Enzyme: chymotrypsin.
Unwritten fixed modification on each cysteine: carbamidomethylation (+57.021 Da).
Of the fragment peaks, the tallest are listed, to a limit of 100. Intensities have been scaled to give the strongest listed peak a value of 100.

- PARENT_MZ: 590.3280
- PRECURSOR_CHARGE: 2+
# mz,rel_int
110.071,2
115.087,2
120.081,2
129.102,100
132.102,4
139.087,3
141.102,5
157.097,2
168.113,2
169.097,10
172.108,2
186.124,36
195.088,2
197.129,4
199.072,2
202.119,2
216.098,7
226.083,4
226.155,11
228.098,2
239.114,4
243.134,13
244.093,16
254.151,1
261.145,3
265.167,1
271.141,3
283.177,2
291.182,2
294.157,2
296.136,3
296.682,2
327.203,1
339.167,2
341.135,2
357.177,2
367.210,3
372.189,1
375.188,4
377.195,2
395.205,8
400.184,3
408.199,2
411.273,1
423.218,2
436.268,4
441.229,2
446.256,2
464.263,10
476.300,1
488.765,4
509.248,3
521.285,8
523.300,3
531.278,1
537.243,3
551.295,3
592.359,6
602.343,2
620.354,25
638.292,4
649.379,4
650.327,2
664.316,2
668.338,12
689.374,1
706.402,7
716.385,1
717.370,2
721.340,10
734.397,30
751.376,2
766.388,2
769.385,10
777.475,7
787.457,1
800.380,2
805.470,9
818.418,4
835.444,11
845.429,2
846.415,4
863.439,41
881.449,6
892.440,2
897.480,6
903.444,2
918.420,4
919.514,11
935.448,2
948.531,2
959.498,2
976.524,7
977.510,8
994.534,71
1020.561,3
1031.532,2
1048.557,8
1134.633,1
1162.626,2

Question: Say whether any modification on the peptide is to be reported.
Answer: Modifications to report: none.

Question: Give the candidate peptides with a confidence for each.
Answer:
1) GKPKTHGVNEL (high)

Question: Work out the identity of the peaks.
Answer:
994.534 → y9
186.124 → b2
620.354 → internal-PKTHGV
243.134 → y2-H2O
668.338 → y6
919.514 → b9
769.385 → y7
464.263 → internal-PKTH
169.097 → b2-NH3
805.470 → b8
1048.557 → b10
395.205 → internal-THGV
977.510 → y9-NH3
521.285 → internal-PKTHG
777.475 → a8
976.524 → y9-H2O
706.402 → b7
897.480 → y8
649.379 → b6
375.188 → y3
132.102 → y1
488.765 → y9-H2O++
296.136 → internal-THG
1020.561 → a10
271.141 → internal-GVN
261.145 → y2
400.184 → internal-GVNE
367.210 → internal-KTH
408.199 → internal-HGVN
294.157 → internal-HGV
110.071 → H immonium
1031.532 → b10-NH3
283.177 → b3
650.327 → y6-H2O
751.376 → y7-H2O
168.113 → b2-H2O
357.177 → y3-H2O
327.203 → internal-PKT
787.457 → b8-H2O
411.273 → b4
531.278 → y5
689.374 → b7-NH3
265.167 → b3-H2O

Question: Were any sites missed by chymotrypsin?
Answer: No, none.